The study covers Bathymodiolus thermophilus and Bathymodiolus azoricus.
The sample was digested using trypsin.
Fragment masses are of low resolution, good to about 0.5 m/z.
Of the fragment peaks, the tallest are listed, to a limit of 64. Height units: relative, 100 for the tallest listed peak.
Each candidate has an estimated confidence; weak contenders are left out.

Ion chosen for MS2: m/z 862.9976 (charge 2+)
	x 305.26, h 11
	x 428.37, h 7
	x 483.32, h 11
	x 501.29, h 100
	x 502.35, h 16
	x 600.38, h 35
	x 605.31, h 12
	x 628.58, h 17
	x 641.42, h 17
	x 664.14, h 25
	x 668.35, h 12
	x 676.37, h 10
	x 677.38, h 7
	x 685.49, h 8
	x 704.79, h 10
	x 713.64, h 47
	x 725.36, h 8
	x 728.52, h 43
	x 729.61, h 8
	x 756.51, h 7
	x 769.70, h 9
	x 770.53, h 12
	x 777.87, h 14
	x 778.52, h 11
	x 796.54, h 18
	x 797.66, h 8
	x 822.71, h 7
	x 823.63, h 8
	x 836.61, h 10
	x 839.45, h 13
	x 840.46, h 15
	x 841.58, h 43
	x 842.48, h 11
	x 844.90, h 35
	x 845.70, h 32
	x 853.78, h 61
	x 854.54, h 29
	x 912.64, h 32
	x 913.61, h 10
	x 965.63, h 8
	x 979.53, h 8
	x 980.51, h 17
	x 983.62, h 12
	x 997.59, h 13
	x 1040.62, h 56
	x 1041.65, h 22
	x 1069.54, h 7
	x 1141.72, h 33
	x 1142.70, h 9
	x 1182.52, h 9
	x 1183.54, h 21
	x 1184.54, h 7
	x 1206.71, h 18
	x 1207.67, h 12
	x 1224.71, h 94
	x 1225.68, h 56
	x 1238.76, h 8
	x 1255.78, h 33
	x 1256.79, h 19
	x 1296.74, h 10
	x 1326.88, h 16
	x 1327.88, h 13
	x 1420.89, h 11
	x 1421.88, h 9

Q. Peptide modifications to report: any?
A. No modification to report.

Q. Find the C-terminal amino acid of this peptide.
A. Residue: lysine (K).

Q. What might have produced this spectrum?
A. GLEVANTGAAIKVPVGTK (very high)

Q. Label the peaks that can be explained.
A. 305.26: y3 | 483.32: y5-H2O or y10-H2O²⁺ | 501.29: y5 | 502.35: y5+i | 600.38: y6 | 628.58: y13²⁺ | 664.14: y14²⁺ | 668.35: b7-NH3 | 685.49: b7 | 713.64: y15²⁺ | 725.36: b8-NH3 | 728.52: y7 | 729.61: y7+i | 823.63: y8-H2O | 841.58: y8 | 842.48: y8+i | 853.78: precursor-H2O²⁺ | 912.64: y9 | 913.61: y9+i | 965.63: y10-H2O | 979.53: b11-H2O | 980.51: b11-NH3 | 983.62: y10 | 997.59: b11 | 1040.62: y11 | 1041.65: y11+i | 1141.72: y12 | 1142.70: y12+i | 1206.71: b13-H2O | 1224.71: b13 | 1225.68: b13+i | 1238.76: y13-NH3 | 1255.78: y13 | 1256.79: y13+i | 1326.88: y14 | 1327.88: y14+i | 1420.89: b15 | 1421.88: b15+i